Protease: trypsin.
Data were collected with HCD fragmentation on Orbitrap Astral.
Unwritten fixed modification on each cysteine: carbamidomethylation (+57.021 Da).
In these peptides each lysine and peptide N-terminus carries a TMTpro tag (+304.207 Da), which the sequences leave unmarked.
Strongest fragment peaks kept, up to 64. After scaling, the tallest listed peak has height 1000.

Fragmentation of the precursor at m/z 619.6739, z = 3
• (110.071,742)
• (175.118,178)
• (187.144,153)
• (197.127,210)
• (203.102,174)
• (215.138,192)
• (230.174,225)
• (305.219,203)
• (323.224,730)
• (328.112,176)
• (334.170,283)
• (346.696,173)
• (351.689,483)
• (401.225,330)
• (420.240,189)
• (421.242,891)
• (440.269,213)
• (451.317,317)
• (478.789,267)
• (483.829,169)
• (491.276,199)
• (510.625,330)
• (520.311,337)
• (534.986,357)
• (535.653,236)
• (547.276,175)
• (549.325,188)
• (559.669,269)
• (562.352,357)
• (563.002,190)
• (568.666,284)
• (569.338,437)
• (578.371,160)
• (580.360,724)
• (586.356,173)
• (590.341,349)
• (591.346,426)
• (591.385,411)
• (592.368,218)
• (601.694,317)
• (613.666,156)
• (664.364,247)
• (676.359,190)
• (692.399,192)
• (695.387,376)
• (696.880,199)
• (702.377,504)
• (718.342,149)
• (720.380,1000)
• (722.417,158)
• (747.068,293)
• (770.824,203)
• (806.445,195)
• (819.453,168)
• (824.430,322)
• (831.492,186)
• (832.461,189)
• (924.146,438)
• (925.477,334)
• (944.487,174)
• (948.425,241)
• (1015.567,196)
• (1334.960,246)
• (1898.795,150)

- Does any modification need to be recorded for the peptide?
  No modifications to list.

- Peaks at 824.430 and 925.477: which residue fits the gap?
  Peak-to-peak difference 101.047; matches threonine (T), residue mass 101.048.

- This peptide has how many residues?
  Residue count: 11.

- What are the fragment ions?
  * 451.317 = y1
* 580.360 = y2
* 695.387 = y3
* 824.430 = y4
* 925.477 = y5
* 491.276 = b2
* 720.380 = b4
* 819.453 = b5
* 562.352 = y2-H2O
* 702.377 = b4-H2O
* 1015.567 = b7-H2O
* 591.346 = a3
* 613.666 = prec-H2O+++

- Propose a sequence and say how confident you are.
  ADQTVLTEDEK
Estimated probability: 98%

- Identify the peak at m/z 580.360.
  Peak at m/z 580.360, assigned y2: the last 2 residues (EK), charge 1+.

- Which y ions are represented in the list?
  y1, y2, y3, y4 and y5.

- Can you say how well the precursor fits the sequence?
  We calculate m/z 619.6747, so the error is -1.4 ppm.